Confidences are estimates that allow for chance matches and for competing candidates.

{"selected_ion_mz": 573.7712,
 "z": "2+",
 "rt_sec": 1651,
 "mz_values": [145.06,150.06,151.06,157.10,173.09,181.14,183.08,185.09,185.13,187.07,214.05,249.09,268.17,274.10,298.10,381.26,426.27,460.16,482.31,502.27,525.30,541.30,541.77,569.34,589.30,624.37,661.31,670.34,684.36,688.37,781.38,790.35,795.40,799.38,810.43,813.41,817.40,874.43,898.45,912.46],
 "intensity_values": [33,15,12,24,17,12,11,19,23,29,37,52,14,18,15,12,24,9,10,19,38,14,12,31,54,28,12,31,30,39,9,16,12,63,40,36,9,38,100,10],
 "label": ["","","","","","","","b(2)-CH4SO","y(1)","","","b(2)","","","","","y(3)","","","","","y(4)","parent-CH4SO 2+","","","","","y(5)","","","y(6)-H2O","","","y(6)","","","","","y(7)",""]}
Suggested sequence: TM[Oxidation]VEEDLQR[Label:13C(6)15N(4)], 0.99
Mods: oxidation on M2 and a heavy SILAC label on R9 | Chemical formula: C39[13C]6H77N9[15N]4O19S | Theoretical neutral mass: 1145.5262 Da | Bond coverage: 6 of 8 | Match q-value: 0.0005 | Source protein: Golgin subfamily A member 3 (GOLGA3, Q08378) | Organism: Homo sapiens | Order not fixed by the main ion series: T1-M2, L7-Q8

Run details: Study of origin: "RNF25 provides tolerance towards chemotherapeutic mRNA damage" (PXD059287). Source species: Homo sapiens. SILAC HAP1 lysates (RIPA, 500 mM NaCl, sonication) pooled 1:1:1, acetone precipitated, trypsin digested; diGly antibody or TiO2 enrichment, SCX fractionation, StageTips; nanoLC C18 55 cm, DDA top15 HCD on Orbitrap. The sample: strain: HAP1; material: cells; dose: 5 µM; time: 4 hours; extract: diGly (ubiquitin remnant) peptide enrichment. Enzymatic digestion was performed using trypsin. Spectra were recorded on Q Exactive Plus using HCD fragmentation.